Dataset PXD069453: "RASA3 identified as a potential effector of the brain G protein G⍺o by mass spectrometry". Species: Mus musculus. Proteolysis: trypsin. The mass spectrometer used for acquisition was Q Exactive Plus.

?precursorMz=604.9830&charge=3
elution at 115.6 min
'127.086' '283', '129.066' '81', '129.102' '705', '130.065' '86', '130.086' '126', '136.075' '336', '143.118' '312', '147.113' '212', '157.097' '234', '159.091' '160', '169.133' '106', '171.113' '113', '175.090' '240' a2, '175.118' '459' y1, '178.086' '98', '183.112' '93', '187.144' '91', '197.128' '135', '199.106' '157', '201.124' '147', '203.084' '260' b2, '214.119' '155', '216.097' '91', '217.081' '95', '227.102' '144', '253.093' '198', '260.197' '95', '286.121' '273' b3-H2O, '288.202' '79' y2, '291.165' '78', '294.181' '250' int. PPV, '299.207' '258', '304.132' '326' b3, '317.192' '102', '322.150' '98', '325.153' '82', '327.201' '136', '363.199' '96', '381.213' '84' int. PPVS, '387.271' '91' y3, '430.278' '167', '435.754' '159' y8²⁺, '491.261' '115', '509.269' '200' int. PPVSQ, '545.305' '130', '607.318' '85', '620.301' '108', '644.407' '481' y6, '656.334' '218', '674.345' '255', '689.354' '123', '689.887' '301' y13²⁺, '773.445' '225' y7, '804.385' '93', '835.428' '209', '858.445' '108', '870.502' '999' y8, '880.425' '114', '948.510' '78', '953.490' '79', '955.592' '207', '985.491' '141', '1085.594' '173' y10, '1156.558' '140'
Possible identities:
#1 AMTMPPVSQPEGSIVLR | very strong
Formula: C78H133N21O24S2
Calculated monoisotopic mass: 1811.9274 Da
Backbone bonds with an ion: 10 of 16
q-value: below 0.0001
From protein: Spectrin beta chain (Sptbn2, Q68FG2)
Location: 2352-2368
Organism: Mus musculus
Measured neutral mass: 1811.927 Da
Order not shown by the fragments: A1-M2, P5-V7, S8-Q9, G12-I14